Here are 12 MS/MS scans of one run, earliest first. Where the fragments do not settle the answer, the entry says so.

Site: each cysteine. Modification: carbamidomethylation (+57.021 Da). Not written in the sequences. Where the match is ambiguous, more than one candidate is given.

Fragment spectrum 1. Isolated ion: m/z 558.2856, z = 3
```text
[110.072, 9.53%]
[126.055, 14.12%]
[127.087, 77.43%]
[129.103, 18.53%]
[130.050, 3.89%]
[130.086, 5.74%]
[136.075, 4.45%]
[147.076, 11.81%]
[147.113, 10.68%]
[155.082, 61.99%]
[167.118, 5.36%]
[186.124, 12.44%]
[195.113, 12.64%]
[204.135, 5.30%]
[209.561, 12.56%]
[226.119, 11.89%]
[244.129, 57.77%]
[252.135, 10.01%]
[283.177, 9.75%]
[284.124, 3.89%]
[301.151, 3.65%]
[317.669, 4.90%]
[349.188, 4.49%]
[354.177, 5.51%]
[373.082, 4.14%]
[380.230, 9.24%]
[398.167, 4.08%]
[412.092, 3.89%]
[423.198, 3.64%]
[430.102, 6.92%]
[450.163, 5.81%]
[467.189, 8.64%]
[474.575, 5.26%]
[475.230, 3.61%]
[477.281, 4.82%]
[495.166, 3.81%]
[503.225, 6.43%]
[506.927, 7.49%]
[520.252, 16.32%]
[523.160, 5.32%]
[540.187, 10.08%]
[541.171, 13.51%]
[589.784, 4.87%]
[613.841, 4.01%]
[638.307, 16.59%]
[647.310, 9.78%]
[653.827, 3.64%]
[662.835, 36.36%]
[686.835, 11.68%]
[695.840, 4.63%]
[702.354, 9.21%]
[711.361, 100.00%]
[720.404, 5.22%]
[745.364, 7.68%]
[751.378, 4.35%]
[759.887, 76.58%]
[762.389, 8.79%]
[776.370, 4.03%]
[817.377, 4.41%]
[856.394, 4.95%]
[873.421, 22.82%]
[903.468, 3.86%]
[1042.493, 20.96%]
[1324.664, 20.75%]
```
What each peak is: 147.113: y1 | 1324.664: y13 | 662.835: y13^2+ | 711.361: y14^2+ | 759.887: y15^2+ | 506.927: y15^3+ | 155.082: b2 | 252.135: b3 | 349.188: b4 | 129.103: y1-H2O | 130.086: y1-NH3 | 283.177: y3-H2O | 653.827: y13-H2O^2+ | 702.354: y14-H2O^2+ | 751.378: y15-NH3^2+ | 127.087: a2 | 167.118: int PP-CO | 195.113: int PP | 226.119: int QP
Candidates:
- PGPPPGQPEATQ(+0.98)LTGPK (0.20)
- PGPPPGQ(+0.98)PEATQLTGPK (0.10)
- GPPGPQGDPGVRGPAGEK (0.05)
- something unlisted (0.65)

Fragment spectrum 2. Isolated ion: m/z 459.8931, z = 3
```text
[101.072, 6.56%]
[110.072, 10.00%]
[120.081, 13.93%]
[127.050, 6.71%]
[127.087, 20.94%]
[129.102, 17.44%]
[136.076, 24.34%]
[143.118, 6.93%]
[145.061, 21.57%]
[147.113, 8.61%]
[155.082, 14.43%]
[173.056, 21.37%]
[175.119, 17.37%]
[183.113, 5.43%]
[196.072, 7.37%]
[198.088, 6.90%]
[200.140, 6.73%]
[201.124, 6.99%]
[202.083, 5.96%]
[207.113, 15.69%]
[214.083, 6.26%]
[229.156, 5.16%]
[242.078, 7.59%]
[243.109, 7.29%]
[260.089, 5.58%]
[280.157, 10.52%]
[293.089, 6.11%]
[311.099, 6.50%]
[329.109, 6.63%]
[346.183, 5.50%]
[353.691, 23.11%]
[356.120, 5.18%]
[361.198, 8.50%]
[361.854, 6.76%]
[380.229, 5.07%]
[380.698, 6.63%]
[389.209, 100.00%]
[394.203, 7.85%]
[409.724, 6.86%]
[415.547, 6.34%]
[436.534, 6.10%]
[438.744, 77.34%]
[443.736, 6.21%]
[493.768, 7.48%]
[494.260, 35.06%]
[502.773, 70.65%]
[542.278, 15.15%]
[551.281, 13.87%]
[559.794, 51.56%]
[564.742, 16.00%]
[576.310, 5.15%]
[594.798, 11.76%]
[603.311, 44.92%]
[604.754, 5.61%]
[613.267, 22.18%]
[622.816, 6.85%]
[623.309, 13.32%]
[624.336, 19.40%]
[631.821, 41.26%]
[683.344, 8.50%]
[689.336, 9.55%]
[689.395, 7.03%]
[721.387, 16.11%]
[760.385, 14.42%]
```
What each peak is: 175.119: y1 | 346.183: y3 | 280.157: y5^2+ | 353.691: y6^2+ | 389.209: y7^2+ | 438.744: y8^2+ | 502.773: y9^2+ | 559.794: y10^2+ | 603.311: y11^2+ | 631.821: y12^2+ | 173.056: b2 | 260.089: b3 | 542.278: y5-NH3 | 760.385: y7-NH3 | 380.698: y7-NH3^2+ | 494.260: y9-NH3^2+ | 551.281: y10-NH3^2+ | 594.798: y11-NH3^2+ | 622.816: y12-H2O^2+ | 623.309: y12-NH3^2+ | 242.078: b3-H2O | 356.120: b4-H2O | 145.061: a2 | 689.336: precursor^2+ | 202.083: int SN | 243.109: int NQ | 361.198: int FGR | 101.072: immonium Q | 120.081: immonium F
Candidates:
- N(+0.98)GSNQVAFGRGNR (0.99)
Elemental formula: C55H88N22O20

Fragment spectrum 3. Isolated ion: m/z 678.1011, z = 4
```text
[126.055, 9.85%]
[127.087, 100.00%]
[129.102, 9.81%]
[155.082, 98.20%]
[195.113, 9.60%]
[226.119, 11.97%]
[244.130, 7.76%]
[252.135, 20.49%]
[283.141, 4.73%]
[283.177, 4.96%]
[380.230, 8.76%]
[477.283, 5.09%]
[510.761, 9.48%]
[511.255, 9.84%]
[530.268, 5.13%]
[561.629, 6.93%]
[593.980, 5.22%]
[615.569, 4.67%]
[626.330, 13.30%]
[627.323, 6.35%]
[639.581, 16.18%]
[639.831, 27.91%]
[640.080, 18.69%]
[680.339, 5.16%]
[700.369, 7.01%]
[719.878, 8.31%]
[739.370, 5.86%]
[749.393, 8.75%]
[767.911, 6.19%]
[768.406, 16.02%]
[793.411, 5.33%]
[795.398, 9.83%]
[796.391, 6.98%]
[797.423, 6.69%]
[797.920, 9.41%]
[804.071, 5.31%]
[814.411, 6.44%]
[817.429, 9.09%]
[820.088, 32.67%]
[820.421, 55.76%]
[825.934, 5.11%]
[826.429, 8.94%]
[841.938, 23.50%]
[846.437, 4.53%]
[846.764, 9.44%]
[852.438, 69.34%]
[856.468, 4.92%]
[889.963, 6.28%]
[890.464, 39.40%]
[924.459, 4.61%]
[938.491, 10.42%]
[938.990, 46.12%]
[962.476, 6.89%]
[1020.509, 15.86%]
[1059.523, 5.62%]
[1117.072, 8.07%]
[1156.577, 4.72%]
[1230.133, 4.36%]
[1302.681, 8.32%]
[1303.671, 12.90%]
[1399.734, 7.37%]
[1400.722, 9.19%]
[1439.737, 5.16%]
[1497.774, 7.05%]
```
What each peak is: 795.398: y8 | 1020.509: y10 | 510.761: y10^2+ | 1302.681: y13 | 1399.734: y14 | 700.369: y14^2+ | 797.423: y16^2+ | 825.934: y17^2+ | 889.963: y18^2+ | 938.491: y19^2+ | 1117.072: y23^2+ | 820.088: y25^3+ | 852.438: y26^3+ | 639.581: y26^4+ | 155.082: b2 | 252.135: b3 | 1059.523: b11 | 530.268: b11^2+ | 129.102: y1-H2O | 244.130: y2-H2O | 127.087: a2 | 195.113: int PP | 226.119: int PQ | 283.141: int PQG | 283.177: int PGK | 380.230: int PPGK | 477.283: int PPPGK | 639.831: y26^4+ 13C | 640.080: y26^4+ 13C2 | 797.920: y16^2+ 13C | 820.421: y25^3+ 13C | 826.429: y17^2+ 13C
Candidates:
- GPPPQGGN(+0.98)KPQGPPPPGKPQGPPPQGDK (0.60)
- GPPPQGGNKPQ(+0.98)GPPPPGKPQGPPPQGDK (0.20)
- GPPPQ(+0.98)GGNKPQGPPPPGKPQGPPPQGDK (0.05)

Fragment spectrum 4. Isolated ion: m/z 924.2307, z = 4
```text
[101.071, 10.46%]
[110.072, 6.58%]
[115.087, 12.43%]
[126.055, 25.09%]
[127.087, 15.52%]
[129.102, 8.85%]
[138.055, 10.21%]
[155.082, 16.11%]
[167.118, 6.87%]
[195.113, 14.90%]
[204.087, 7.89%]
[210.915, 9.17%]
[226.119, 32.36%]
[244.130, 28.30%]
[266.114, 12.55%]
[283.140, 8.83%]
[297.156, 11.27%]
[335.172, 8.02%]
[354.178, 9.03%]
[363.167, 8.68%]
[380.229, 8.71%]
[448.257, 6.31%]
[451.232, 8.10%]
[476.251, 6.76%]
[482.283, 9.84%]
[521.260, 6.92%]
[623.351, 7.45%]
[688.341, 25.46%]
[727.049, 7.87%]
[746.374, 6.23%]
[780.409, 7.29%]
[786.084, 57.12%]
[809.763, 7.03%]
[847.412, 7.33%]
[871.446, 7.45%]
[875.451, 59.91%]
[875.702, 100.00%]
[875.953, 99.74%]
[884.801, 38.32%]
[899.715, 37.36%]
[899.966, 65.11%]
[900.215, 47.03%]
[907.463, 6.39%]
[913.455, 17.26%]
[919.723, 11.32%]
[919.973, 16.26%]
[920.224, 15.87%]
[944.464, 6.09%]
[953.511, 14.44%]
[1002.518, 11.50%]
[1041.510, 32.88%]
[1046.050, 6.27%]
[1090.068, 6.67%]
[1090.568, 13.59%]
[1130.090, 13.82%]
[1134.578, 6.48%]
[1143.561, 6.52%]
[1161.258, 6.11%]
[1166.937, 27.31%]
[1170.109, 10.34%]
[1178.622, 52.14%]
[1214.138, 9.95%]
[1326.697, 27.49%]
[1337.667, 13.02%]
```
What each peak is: 244.130: y2 | 953.511: y18^2+ | 1046.050: y20^2+ | 1130.090: y22^2+ | 1178.622: y23^2+ | 786.084: y23^3+ | 1214.138: y24^2+ | 809.763: y24^3+ | 1326.697: y26^2+ | 884.801: y26^3+ | 1002.518: y29^3+ | 1134.578: y34^3+ | 1166.937: y35^3+ | 875.451: y35^4+ | 899.715: y36^4+ | 195.113: b2 | 688.341: b8 | 913.455: b10 | 1041.510: b11 | 1337.667: b14 | 226.119: y2-H2O | 1170.109: y23-NH3^2+ | 167.118: a2 | 919.723: precursor-NH3^4+ | 283.140: int GQP | 297.156: int PQA | 354.178: int PQQ | 451.232: int PQQP | 101.071: immonium Q | 875.702: y35^4+ 13C | 875.953: y35^4+ 13C2 | 899.966: y36^4+ 13C | 900.215: y36^4+ 13C2 | 919.973: precursor-NH3^4+ 13C | 920.224: precursor-NH3^4+ 13C2
Candidates:
- PPPPAGGNPQQPQAPPAGQPQGPPRPPQGGRPSRPPQ as its M+1 isotope (0.90)
Elemental formula: C161H250N54O47

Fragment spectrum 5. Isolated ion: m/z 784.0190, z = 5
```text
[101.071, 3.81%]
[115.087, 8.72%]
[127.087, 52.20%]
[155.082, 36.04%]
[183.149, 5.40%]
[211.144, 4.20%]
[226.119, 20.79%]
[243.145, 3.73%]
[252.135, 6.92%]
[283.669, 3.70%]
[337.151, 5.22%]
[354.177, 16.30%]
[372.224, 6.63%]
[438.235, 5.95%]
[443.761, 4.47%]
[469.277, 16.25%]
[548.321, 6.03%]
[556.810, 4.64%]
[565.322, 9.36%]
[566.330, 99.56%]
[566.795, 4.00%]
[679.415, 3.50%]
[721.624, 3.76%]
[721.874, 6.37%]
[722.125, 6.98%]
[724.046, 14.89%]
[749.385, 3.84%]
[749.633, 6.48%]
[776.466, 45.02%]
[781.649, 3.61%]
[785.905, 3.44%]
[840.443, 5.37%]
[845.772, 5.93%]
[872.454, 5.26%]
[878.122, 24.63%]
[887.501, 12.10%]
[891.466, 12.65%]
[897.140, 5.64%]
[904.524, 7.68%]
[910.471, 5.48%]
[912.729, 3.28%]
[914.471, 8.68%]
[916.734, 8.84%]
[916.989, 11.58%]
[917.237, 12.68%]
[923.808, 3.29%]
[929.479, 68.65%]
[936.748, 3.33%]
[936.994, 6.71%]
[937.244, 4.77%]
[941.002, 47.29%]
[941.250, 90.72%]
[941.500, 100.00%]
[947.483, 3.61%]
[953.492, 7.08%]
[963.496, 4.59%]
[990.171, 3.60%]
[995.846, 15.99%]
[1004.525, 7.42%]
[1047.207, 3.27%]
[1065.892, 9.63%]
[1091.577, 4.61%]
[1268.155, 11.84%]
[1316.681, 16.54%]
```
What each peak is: 372.224: y4 | 469.277: y5 | 566.330: y6 | 283.669: y6^2+ | 679.415: y7 | 776.466: y8 | 904.524: y9 | 565.322: y11^2+ | 155.082: b2 | 252.135: b3 | 724.046: b21^3+ | 872.454: b26^3+ | 891.466: b27^3+ | 929.479: b28^3+ | 1004.525: b30^3+ | 1047.207: b31^3+ | 887.501: y9-NH3 | 556.810: y11-NH3^2+ | 127.087: a2 | 183.149: int PL-CO | 211.144: int PL | 226.119: int PQ | 243.145: int NK | 354.177: int PQQ | 101.071: immonium Q
Candidates:
- GPPPQEGNKPQRPPPPGRPQGPPPPGGNPQQPLPPPAGK as its M+1 isotope (0.90)
Elemental formula: C175H272N54O49
Protein: Basic salivary proline-rich protein 3 (PRB3, Q04118)

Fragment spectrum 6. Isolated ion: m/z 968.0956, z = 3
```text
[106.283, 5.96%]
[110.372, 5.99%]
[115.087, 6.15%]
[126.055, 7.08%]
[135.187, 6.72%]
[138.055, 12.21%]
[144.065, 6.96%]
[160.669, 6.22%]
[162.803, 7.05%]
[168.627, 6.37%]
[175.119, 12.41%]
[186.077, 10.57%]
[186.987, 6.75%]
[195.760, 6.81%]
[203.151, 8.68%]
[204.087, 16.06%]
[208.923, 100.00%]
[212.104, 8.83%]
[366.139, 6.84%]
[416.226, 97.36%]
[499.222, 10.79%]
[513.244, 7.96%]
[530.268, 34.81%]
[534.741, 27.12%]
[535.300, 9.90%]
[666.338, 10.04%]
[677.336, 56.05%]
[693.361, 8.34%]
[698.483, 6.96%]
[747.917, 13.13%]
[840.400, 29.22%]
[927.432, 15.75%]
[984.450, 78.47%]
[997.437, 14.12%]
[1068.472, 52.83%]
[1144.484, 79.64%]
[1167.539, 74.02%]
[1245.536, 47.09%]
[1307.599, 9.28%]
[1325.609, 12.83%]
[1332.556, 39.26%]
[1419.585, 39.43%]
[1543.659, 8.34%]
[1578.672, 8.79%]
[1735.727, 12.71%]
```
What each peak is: 175.119: y1 | 416.226: y4 | 530.268: y5 | 677.336: y6 | 840.400: y7 | 927.432: y8 | 984.450: y9 | 1144.484: y10 | 1245.536: y11 | 1332.556: y12 | 1419.585: y13 | 1735.727: y17 | 535.300: b5 | 666.338: b6 | 997.437: b9 | 499.222: b9^2+ | 1068.472: b10 | 534.741: b10^2+ | 1167.539: b11 | 1325.609: b13 | 513.244: y5-NH3 | 1307.599: b13-H2O | 212.104: int NP
Candidates:
- AVINHMCGNAVSAGTSSTCGSYFNPGSR (0.99)
Elemental formula: C118H184N38O42S3

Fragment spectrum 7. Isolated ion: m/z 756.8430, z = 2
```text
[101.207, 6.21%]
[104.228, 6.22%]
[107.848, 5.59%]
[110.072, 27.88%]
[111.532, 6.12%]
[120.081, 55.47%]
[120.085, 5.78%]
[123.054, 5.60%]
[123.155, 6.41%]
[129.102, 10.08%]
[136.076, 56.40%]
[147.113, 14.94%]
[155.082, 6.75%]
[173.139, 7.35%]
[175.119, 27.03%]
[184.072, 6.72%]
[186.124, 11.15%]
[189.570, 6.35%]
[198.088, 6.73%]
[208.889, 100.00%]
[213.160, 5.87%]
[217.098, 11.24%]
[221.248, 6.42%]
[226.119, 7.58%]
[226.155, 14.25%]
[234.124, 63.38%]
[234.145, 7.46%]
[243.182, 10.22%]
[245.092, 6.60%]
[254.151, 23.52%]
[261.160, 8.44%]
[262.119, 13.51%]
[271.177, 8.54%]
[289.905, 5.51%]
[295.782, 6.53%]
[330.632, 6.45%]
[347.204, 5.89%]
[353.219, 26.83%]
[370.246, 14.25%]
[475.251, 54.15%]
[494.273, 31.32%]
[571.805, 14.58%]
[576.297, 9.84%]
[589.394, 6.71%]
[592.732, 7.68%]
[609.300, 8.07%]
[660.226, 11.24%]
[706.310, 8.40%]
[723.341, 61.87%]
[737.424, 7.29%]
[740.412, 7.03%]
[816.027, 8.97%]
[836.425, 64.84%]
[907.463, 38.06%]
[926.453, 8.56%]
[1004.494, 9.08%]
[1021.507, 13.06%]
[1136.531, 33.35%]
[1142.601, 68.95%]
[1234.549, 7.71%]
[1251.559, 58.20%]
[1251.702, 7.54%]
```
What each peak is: 175.119: y1 | 347.204: y3 | 494.273: y4 | 609.300: y5 | 723.341: y6 | 836.425: y7 | 907.463: y8 | 1021.507: y9 | 1136.531: y10 | 1251.559: y11 | 262.119: b2 | 706.310: y6-NH3 | 245.092: b2-NH3 | 660.226: b6-NH3 | 234.124: a2 | 120.081: immonium F
Candidates:
- NFDDNAINDFATR (0.99)
Elemental formula: C64H93N19O24
Protein: Mucin-5B (MUC5B, Q9HC84)

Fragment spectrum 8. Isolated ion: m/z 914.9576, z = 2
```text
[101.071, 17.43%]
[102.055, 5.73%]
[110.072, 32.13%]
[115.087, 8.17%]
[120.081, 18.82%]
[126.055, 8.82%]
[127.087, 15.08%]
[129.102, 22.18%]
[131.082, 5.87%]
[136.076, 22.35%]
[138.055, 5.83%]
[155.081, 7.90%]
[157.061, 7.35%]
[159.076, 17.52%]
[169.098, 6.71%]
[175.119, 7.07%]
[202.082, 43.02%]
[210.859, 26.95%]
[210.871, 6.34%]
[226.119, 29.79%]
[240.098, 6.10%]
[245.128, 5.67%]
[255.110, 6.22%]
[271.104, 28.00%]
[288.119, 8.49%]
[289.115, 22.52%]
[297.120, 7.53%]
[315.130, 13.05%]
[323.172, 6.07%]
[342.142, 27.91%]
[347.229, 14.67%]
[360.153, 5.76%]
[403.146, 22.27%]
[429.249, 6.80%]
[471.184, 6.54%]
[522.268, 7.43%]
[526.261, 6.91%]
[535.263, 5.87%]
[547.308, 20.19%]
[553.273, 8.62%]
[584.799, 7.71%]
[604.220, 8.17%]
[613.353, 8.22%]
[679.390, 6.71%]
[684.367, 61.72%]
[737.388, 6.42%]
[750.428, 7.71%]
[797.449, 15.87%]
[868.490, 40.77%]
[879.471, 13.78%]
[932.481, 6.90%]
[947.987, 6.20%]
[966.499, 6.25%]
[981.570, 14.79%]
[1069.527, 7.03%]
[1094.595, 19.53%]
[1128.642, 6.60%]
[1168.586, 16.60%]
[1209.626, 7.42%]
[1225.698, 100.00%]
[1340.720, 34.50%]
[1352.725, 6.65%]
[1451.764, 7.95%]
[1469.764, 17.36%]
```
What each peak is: 347.229: y3 | 547.308: y5 | 684.367: y6 | 797.449: y7 | 868.490: y8 | 981.570: y9 | 1128.642: y10 | 1225.698: y11 | 613.353: y11^2+ | 1340.720: y12 | 1469.764: y13 | 202.082: b2 | 289.115: b3 | 360.153: b4 | 604.220: b6 | 1451.764: y13-H2O | 271.104: b3-H2O | 342.142: b4-H2O | 471.184: b5-H2O | 131.082: int SA-CO | 159.076: int SA | 245.128: int PF | 288.119: int SAE | 403.146: int SAED | 429.249: int PFIA | 679.390: int PFIAIH | 102.055: immonium E | 110.072: immonium H | 120.081: immonium F
Candidates:
- SNSAEDPFIAIHAESKL (0.99)
Elemental formula: C80H125N21O28

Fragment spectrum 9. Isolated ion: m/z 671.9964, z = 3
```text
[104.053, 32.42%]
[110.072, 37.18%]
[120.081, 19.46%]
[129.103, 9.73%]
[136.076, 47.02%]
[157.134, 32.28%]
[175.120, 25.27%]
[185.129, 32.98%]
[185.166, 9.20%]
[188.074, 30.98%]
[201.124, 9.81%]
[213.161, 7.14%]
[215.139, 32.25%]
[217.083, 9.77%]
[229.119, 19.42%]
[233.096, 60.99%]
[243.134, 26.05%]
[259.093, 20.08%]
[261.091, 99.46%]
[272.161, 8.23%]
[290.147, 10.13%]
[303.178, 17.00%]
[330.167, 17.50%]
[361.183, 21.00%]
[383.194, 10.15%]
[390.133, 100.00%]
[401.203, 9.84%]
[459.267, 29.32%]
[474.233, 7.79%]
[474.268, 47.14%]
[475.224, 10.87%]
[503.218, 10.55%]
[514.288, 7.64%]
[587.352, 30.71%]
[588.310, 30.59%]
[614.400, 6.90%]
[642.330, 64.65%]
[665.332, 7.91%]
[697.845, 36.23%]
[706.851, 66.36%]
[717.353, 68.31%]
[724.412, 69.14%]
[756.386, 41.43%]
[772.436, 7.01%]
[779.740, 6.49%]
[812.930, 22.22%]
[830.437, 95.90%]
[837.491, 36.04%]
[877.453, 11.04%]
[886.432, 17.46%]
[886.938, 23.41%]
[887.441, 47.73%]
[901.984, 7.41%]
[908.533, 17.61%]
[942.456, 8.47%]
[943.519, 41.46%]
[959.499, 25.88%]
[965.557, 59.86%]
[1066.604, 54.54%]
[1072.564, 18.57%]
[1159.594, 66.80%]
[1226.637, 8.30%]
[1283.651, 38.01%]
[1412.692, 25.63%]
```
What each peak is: 290.147: y2 | 361.183: y3 | 474.268: y4 | 587.352: y5 | 724.412: y6 | 837.491: y7 | 908.533: y8 | 965.557: y9 | 1066.604: y10 | 1226.637: y11 | 1283.651: y12 | 642.330: y12^2+ | 1412.692: y13 | 706.851: y13^2+ | 756.386: y14^2+ | 812.930: y15^2+ | 877.453: y16^2+ | 261.091: b2 | 390.133: b3 | 503.218: b4 | 697.845: y13-H2O^2+ | 233.096: a2 | 475.224: a4 | 157.134: int AL-CO | 185.129: int AL | 185.166: int IV-CO | 201.124: int VE-CO | 213.161: int IV | 215.139: int EI-CO | 229.119: int VE | 243.134: int EI | 259.093: int EE | 104.053: immonium M | 110.072: immonium H
Candidates:
- MEEIVEGCTGALHILARD (0.99)
Elemental formula: C84H140N24O29S2

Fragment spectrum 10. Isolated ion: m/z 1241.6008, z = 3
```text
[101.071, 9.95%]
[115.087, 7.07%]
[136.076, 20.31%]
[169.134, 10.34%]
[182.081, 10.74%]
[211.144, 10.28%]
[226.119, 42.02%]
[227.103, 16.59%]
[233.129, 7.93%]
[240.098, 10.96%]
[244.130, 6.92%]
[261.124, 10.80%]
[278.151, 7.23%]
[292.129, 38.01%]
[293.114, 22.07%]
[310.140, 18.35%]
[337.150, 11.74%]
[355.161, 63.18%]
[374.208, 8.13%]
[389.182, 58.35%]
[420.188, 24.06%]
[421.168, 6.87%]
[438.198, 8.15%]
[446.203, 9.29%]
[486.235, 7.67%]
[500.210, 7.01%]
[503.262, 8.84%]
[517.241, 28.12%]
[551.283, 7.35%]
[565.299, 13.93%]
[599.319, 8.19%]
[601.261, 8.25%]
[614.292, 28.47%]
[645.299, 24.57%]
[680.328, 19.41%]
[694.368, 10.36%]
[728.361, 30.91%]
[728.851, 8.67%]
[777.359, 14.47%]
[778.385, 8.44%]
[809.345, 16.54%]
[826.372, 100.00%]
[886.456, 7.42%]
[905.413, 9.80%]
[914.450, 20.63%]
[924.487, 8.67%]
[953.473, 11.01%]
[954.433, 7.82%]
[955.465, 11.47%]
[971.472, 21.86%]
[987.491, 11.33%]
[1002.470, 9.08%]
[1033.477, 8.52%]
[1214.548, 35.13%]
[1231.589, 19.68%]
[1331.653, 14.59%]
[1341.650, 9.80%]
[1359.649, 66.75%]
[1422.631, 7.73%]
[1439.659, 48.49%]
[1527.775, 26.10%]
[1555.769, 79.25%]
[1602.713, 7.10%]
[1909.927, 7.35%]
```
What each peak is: 182.081: y1 | 310.140: y2 | 438.198: y3 | 601.261: y4 | 826.372: y6 | 954.433: y7 | 1214.548: y9 | 1439.659: y11 | 1602.713: y12 | 694.368: b6 | 914.450: b8 | 971.472: b9 | 486.235: b9^2+ | 1231.589: b11 | 1359.649: b12 | 680.328: b12^2+ | 728.851: b13^2+ | 1555.769: b14 | 778.385: b14^2+ | 1909.927: b17 | 955.465: b17^2+ | 292.129: y2-H2O | 293.114: y2-NH3 | 420.188: y3-H2O | 421.168: y3-NH3 | 809.345: y6-NH3 | 1422.631: y11-NH3 | 886.456: a8 | 1331.653: a12 | 1527.775: a14 | 211.144: int PL | 226.119: int QP | 227.103: int PE | 233.129: int PY-CO | 261.124: int PY | 337.150: int PEQ-H2O | 355.161: int PEQ | 374.208: int PLY | 389.182: int PYQ | 446.203: int GPYQ | 517.241: int QPYQ | 551.283: int PVPEQ | 565.299: int PEQPL | 599.319: int PLYPQ | 614.292: int PQPYQ | 645.299: int PQYQQ | 728.361: int PEQPLY | 777.359: int PYQPQY | 101.071: immonium Q | 136.076: immonium Y
Candidates:
- IGRFGYGYGPYQPVPEQPLYPQPYQPQYQQY as its M+1 isotope (0.90)
Elemental formula: C178H241N41O48
Protein: Statherin (STATH, P02808)

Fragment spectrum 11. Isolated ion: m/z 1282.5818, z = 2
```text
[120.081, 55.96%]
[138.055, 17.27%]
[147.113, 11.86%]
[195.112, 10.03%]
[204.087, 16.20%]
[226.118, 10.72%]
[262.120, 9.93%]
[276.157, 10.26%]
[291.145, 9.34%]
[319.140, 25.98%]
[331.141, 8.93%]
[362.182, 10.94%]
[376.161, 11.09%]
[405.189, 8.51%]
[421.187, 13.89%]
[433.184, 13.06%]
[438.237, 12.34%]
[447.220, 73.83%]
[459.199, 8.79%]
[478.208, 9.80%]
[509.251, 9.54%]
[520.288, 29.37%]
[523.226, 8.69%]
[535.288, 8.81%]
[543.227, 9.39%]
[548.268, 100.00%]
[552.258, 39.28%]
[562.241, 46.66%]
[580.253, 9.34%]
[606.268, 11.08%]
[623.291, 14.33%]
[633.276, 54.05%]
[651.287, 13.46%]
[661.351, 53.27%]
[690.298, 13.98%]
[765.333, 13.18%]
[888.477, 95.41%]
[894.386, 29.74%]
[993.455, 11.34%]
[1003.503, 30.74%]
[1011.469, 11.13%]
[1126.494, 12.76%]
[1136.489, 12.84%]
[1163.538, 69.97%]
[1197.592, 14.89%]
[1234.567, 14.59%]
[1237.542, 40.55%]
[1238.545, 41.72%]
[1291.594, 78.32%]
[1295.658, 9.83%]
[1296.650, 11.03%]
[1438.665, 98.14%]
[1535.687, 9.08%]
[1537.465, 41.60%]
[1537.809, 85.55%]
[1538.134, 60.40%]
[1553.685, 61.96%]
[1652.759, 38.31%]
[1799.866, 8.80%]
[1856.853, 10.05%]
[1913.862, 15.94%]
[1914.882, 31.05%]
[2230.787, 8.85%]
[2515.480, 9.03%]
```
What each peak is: 147.113: y1 | 276.157: y2 | 447.220: y4 | 548.268: y5 | 661.351: y6 | 888.477: y9 | 1003.503: y10 | 1163.538: y11 | 1234.567: y12 | 1291.594: y13 | 1438.665: y14 | 1553.685: y15 | 1652.759: y16 | 1856.853: y18 | 1913.862: y19 | 262.120: b3 | 319.140: b4 | 376.161: b5 | 433.184: b6 | 580.253: b7 | 651.287: b8 | 765.333: b10 | 1011.469: b12 | 1126.494: b13 | 1535.687: y15-H2O | 562.241: b7-H2O | 633.276: b8-H2O | 690.298: b9-H2O | 894.386: b11-H2O | 993.455: b12-H2O | 291.145: a4 | 405.189: a6 | 552.258: a7 | 623.291: a8 | 120.081: immonium F
Candidates:
- GGFGGGFAGGFVDFGACDGGLLTGNEK (0.99)
Elemental formula: C113H162N30O37S
Protein: Keratin, type I cytoskeletal 13 (KRT13, P13646)

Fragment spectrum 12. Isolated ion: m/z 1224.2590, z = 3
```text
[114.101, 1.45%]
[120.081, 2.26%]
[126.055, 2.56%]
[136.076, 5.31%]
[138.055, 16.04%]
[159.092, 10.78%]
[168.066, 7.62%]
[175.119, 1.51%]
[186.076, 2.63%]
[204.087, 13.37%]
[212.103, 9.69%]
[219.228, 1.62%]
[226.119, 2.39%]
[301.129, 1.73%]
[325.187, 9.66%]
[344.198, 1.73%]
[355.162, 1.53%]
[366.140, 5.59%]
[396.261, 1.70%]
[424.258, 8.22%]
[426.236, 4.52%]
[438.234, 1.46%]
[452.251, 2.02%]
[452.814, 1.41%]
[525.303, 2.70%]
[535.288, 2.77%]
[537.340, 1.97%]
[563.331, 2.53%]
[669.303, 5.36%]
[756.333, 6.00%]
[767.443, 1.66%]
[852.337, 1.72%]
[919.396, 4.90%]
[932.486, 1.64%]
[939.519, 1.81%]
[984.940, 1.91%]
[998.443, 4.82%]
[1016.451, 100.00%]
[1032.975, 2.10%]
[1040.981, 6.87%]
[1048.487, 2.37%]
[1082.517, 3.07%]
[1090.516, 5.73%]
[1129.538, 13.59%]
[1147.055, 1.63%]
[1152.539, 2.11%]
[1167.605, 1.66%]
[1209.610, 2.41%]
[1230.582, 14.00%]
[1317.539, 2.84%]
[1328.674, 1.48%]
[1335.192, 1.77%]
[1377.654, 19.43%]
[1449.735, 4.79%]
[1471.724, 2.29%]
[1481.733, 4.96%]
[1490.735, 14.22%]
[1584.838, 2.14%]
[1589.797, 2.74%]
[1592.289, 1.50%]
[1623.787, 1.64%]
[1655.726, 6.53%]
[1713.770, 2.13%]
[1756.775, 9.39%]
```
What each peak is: 452.251: y4 | 669.303: y6 | 756.333: y7 | 919.396: y8 | 1016.451: y9 | 1129.538: y10 | 1230.582: y11 | 1377.654: y12 | 1490.735: y13 | 1589.797: y14 | 1335.192: y23^2+ | 1317.539: b10 | 1655.726: b13 | 1756.775: b14 | 1040.981: b17^2+ | 1090.516: b18^2+ | 1147.055: b19^2+ | 998.443: y9-H2O | 212.103: int PN | 226.119: int PQ | 301.129: int WN | 325.187: int PNL | 424.258: int PNLV | 426.236: int ITPN | 537.340: int PNLVI | 120.081: immonium F | 136.076: immonium Y | 159.092: immonium W
Candidates:
- STWNGYYECRPQITPNLVIFTIPYSGCGTFK as its M+1 isotope (0.90)
Elemental formula: C168H245N41O48S2
Protein: Scavenger receptor cysteine-rich domain-containing protein DMBT1 (DMBT1, Q9UGM3)

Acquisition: Sample source (organism): Homo sapiens. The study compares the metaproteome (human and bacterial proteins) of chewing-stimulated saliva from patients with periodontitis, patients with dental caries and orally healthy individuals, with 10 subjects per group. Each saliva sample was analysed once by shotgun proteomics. Fragmentation = HCD.